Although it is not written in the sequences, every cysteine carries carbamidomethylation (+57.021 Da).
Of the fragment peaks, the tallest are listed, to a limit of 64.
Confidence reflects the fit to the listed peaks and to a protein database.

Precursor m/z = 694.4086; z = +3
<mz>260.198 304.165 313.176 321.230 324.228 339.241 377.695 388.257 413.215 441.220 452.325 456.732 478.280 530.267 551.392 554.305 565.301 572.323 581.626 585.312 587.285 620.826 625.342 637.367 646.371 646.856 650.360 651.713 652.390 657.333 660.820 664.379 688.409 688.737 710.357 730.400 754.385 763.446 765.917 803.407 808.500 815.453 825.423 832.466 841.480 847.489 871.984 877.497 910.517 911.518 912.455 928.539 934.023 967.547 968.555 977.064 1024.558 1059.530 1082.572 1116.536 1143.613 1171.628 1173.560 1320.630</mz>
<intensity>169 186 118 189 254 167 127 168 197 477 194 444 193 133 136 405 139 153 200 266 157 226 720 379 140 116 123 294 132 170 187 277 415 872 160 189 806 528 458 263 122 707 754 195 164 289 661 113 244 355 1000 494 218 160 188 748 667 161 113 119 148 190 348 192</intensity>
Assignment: KPLLVAADIYRPAAVDQLK - 99%
Elemental formula: C96H161N25O26
Mass error: -0.2 ppm
Backbone bonds with an ion: 10 of 18
Source protein: Signal recognition particle protein (ffh, Q1D2W0)
Location: 141-159
Neutral mass: 2080.204 Da
Annotation:
260.20 → y2
321.23 → b3-H2O
324.23 → internal PLL
339.24 → b3
388.26 → y3
452.33 → b4
551.39 → b5
637.37 → y11^2
651.71 → y18^3
688.41 → prec-H2O^3
688.74 → prec-NH3^3
730.40 → y13^2
765.92 → y14^2
808.50 → b8
815.45 → y15^2
841.48 → y8
847.49 → b16^2
911.52 → b17^2
928.54 → y17^2
968.56 → y18-NH3^2
977.06 → y18^2
1143.61 → y10-NH3
Apparently also in the isolation window: IGAVHSVVFGGFSAEALHER/3 at m/z 695.03, with y2 304.17, y3 441.22, b5 478.28, y4 554.31, y5 625.34, b7 664.38, y6 754.39, b8 763.45, y7 825.42, b9 910.52, y8 912.46, b11 1024.56, y9 1059.53, b12 1171.63, y12 1320.63

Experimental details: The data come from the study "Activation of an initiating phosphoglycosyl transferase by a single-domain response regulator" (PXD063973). In terms of species, the sample is from Myxococcus xanthus DK 1622. Conditions of this sample: strain: DK1622 background; material: cells. Protease used: trypsin. Instrument: Orbitrap Exploris 480, HCD.